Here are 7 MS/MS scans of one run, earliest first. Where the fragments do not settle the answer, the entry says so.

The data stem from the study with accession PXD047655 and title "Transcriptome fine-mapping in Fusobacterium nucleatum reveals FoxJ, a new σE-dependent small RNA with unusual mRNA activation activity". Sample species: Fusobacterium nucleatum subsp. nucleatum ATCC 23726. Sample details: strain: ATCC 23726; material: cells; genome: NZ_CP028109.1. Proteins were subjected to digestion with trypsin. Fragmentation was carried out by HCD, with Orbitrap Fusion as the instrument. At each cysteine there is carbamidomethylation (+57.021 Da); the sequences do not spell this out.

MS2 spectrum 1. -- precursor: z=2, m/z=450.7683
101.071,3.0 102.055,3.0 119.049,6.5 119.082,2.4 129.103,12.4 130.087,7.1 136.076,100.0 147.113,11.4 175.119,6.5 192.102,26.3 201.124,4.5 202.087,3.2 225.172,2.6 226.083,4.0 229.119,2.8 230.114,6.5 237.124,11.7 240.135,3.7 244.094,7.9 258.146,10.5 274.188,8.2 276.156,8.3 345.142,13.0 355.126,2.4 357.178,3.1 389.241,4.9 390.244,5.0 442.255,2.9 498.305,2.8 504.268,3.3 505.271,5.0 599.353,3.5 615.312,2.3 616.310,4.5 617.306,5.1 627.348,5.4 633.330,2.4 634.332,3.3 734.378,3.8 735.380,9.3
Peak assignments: y1 +R (175.119), y2 +V (274.188), b4 (498.305), b5 +E (627.348), a5 (599.353), p-NH3(2+) (442.255), E immonium (102.055)
Peptide call: RIVEEVR
Confidence: 90%

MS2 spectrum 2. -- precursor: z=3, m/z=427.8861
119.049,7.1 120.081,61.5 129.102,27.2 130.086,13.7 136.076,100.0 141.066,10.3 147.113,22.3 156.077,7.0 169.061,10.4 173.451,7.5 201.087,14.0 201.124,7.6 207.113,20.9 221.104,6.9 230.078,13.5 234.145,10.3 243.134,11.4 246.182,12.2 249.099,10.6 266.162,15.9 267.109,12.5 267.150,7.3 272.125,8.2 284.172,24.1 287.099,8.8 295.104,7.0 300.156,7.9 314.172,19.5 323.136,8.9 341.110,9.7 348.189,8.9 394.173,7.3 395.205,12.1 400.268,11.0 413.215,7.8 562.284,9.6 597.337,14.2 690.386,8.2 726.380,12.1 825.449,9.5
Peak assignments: y1 +K (147.113), y2 +H (284.172), y3 +E (413.215), y3(2+) (207.113), y5 +AI (597.337), y6 +E (726.380), y7 +V (825.449), y1-H2O (129.102), y1-NH3 (130.086), y2-H2O (266.162), y3-H2O (395.205), b2-NH3 (169.061), b4-NH3 (341.110), internal-DGV (272.125), internal-NDG (287.099), internal-VEA (300.156), internal-EAI (314.172)
Peptide call: ANDGVVEAIEHK
Confidence: 99%

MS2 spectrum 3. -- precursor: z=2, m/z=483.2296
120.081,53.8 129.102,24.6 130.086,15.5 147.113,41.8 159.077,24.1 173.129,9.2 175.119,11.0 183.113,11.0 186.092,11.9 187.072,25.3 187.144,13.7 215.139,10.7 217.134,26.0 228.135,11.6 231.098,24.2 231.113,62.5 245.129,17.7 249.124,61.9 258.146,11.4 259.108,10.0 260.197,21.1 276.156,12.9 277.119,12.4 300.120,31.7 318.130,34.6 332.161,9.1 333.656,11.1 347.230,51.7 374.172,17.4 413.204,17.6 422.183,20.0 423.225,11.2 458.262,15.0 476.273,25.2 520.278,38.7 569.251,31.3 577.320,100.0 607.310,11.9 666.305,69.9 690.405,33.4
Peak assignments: y1 +R (175.119), y3 +SC (422.183), y4 +F (569.251), y5 +P (666.305), y5(2+) (333.656), b2 +DA (187.072), a2 (159.077), internal-PFS (332.161), F immonium (120.081)
Peptide call: DALPFSCR
Confidence: 50%
Lower-ranked matches: DAIPFSCR, 50%
The I/L forms fit the peaks equally well.

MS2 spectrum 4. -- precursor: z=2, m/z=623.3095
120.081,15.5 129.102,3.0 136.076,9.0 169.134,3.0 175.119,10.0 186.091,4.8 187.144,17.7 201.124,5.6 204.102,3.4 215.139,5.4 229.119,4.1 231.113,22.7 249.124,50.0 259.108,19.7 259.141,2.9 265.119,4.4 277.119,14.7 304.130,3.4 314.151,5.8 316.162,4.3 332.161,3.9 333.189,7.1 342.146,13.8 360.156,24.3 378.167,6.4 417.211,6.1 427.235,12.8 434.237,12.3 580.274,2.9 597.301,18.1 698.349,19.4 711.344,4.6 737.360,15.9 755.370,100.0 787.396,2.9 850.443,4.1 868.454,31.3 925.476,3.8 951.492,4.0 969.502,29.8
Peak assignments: y1 +R (175.119), y3 +GT (333.189), y4 +T (434.237), y5 +Y (597.301), y6 +T (698.349), y7 +G (755.370), y8 +L (868.454), y9 +T (969.502), b2 +EF (277.119), b3 +T (378.167), y2-NH3 (259.141), y3-NH3 (316.162), y4-NH3 (417.211), y5-NH3 (580.274), y7-H2O (737.360), y8-H2O (850.443), y9-H2O (951.492), b2-H2O (259.108), b3-H2O (360.156), a2 (249.124), internal-TL-CO (187.144), internal-TL (215.139), internal-TY (265.119), F immonium (120.081), Y immonium (136.076)
Peptide call: EFTLGTYTGTR
Confidence: 99%

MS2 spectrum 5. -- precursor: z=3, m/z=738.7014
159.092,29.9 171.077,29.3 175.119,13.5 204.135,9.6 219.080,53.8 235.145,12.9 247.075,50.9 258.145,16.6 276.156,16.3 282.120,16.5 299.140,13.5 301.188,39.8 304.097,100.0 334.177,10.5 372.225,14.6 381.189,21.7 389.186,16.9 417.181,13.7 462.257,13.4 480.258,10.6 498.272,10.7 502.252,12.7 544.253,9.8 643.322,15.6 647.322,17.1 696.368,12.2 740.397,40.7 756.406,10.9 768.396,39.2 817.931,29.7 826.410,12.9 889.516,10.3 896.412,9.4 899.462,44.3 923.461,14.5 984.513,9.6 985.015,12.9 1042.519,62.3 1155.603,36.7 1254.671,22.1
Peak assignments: y2 +EK (276.156), y4 +SV (462.257), y9 (1042.519), y10 +I (1155.603), y11 +V (1254.671), y12(2+) +H (696.368), y14(2+) +GS (768.396), y15(2+) +V (817.931), y16(2+) +Y (899.462), y18(2+) +GI (984.513), b2 +DM (247.075), b3 +G (304.097), b4 +I (417.181), y2-H2O (258.145), a2 (219.080), a4 (389.186), internal-GSH (282.120), internal-GIY (334.177), internal-VGSH (381.189), y18(2+) iso1 (985.015)
Peptide call: DMGIYVGSHVIPRPDDSVEK
Confidence: 99%

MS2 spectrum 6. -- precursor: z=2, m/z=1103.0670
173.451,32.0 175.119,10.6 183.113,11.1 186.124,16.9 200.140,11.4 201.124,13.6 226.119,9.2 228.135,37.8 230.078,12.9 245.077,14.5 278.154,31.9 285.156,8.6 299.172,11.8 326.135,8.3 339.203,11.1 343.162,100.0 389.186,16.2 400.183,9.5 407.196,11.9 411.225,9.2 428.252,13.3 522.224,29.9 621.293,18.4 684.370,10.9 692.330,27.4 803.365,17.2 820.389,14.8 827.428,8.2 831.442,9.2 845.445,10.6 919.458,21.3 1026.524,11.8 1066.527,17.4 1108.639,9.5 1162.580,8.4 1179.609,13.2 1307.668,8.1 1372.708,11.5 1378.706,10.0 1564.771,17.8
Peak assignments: y2 +MK (278.154), y3 +E (407.196), y4 +D (522.224), y5 +V (621.293), y6 +A (692.330), y7 +Q (820.389), y8 +V (919.458), y9 +F (1066.527), y10 +L (1179.609), y11 +Q (1307.668), y12 +A (1378.706), y14 +GE (1564.771), b2 +LN (228.135), b3 +D (343.162), b8 (827.428), b10 +AQ (1026.524), y3-H2O (389.186), y7-NH3 (803.365), y10-NH3 (1162.580), b3-NH3 (326.135), b13-H2O(2+) (684.370), a2 (200.140), internal-GK (186.124), internal-ND (230.078), internal-DE (245.077), internal-VQA (299.172), internal-NDIG (400.183)
Peptide call: LNDIGKGEAQLFVQAVDEMK
Confidence: 99%

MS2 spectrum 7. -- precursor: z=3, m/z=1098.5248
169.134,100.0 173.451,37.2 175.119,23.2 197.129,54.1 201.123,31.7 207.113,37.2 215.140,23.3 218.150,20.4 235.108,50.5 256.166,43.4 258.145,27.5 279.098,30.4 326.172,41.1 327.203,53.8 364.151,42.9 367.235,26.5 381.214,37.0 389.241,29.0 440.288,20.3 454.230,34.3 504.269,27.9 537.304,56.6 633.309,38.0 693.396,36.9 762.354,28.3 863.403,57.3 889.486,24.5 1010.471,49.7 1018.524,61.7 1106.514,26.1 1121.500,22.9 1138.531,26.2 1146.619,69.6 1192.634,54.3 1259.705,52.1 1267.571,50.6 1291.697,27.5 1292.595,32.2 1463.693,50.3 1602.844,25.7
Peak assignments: y3 +LEK (389.241), y4 +D (504.269), y5 +E (633.309), y6 +E (762.354), y7 +T (863.403), y8 +F (1010.471), y9 +Q (1138.531), y10 +E (1267.571), y12 +PV (1463.693), b2 +VT (201.123), y2-H2O (258.145), y9-NH3 (1121.500), internal-PVE (326.172), internal-IGPV (367.235), internal-PVEQ (454.230)
Peptide call: VTIGPVIENGFYYDFDPVEQFTEEDLEK
Confidence: 90%